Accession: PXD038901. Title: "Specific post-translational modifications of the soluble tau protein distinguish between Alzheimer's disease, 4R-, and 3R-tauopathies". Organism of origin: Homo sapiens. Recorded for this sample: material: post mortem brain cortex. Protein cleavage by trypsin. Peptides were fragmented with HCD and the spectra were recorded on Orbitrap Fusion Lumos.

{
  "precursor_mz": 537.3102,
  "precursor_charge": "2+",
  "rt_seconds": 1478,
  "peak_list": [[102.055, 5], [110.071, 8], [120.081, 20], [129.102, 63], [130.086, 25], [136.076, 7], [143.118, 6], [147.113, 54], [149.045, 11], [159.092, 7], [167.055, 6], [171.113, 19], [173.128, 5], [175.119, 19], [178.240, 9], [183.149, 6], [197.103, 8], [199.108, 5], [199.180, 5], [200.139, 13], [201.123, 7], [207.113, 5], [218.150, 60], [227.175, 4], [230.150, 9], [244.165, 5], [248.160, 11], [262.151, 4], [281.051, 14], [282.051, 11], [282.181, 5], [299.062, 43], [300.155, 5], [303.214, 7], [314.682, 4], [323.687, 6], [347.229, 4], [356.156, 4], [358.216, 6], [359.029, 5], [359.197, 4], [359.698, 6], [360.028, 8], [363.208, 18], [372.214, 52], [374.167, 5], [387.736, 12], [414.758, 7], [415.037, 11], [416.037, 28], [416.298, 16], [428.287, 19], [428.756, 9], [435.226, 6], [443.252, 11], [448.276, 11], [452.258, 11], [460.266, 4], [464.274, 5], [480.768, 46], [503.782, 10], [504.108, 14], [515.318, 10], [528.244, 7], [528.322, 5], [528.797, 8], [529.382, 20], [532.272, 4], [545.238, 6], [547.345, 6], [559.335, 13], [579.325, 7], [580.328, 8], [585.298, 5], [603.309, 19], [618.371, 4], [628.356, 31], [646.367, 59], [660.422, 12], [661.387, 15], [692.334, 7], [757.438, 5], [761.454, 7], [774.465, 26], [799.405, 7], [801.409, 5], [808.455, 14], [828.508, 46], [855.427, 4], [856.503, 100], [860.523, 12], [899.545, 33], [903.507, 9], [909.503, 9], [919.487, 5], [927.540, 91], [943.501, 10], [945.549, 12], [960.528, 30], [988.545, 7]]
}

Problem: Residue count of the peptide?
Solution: The peptide has 9 residues.

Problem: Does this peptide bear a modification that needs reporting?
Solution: No modification to report.

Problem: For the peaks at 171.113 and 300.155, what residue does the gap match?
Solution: It works out to 129.042, which fits glutamate (E) (residue mass 129.043).

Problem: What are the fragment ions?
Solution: 102.055: imm. E | 143.118: a2 | 171.113: b2 | 175.119: y1 | 300.155: b3 | 303.214: y2 | 387.736: y6²⁺ | 416.298: y3 | 443.252: y7-H2O²⁺ | 452.258: y7²⁺ | 480.768: y8²⁺ | 528.797: precursor-NH3²⁺ | 529.382: y4 | 545.238: b5 | 660.422: y5 | 757.438: y6-NH3 | 774.465: y6 | 903.507: y7 | 943.501: y8-NH3 | 960.528: y8

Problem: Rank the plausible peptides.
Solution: LGENMILKR (0.99)
Apparently also in the isolation window: GRVFVSPLAK, 2+, precursor 537.33. Ions: 147.113: y1 | 218.150: y2 | 428.287: y4 | 460.266: b4 | 515.318: y5 | 559.335: b5 | 646.367: b6 | 761.454: y7 | 856.503: b8 | 860.523: y8 | 927.540: b9